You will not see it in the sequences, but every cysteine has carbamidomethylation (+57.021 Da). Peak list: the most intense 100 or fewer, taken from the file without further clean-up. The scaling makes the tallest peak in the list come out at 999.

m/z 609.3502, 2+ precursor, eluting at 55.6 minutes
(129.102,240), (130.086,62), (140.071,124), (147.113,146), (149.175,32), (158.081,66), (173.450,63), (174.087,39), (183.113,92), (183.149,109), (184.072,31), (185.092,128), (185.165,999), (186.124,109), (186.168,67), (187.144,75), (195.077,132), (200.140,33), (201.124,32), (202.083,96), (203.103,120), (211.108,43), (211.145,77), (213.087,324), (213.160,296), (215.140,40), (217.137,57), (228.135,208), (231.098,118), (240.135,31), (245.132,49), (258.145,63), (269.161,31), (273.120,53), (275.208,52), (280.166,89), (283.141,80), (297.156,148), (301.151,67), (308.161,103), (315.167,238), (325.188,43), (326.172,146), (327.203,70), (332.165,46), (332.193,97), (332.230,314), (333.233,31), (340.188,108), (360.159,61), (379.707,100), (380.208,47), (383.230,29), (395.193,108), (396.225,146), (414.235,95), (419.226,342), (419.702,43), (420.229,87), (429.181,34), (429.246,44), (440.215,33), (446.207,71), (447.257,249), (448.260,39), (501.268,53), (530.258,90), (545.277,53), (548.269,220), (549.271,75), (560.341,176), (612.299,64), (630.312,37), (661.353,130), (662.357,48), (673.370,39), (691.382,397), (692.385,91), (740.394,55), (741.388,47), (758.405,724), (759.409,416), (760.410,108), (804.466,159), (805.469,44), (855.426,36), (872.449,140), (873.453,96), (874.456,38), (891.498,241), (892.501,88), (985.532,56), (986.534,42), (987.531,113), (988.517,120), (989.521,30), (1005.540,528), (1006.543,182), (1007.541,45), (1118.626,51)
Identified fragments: y1-H2O = 129.102, y1-NH3 = 130.086, y1 = 147.113, a2 = 185.165, a2 isotope = 186.168, b2 = 213.160, y2 = 275.208, internal-INS-H2O = 297.156, internal-DGK = 301.151, internal-INS = 315.167, b3 = 327.203, internal-SIM = 332.165, y3 = 332.230, y3 isotope = 333.233, internal-MLD = 360.159, b4-H2O = 396.225, b4 = 414.235, y4-H2O = 429.246, internal-NSIM = 446.207, y4 = 447.257, y4 isotope = 448.260, y5 = 560.341, y6-H2O = 673.370, y6 = 691.382, y6 isotope = 692.385, y7 = 804.466, y7 isotope = 805.469, y8 = 891.498, y8 isotope = 892.501, y9-H2O = 987.531, y9-NH3 = 988.517, y9-NH3 isotope = 989.521, y9 = 1005.540, y9 isotope = 1006.543, y9 2nd isotope = 1007.541, y10 = 1118.626
Shortlist:
- VINSIMLDGKK (prob. 99%)
Modifications: none; Theoretical neutral mass: 1216.6849 Da; Share of listed intensity explained: 48%; Bond coverage: 10 of 10; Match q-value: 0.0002; Protein's organism: Fusobacterium nucleatum; Residues the ladder does not order: none

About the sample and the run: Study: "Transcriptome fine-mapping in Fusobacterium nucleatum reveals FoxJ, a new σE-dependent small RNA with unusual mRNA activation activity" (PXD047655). Derived from Fusobacterium nucleatum subsp. nucleatum ATCC 23726. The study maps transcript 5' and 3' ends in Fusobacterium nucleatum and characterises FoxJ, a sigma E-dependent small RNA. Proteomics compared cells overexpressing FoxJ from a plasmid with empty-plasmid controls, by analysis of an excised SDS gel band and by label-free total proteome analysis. The sample: strain: ATCC 23726; material: cells; genome: NZ_CP028109.1. Proteolysis was carried out with trypsin. The peptide ions were fragmented by HCD; the mass spectrometer was Orbitrap Fusion.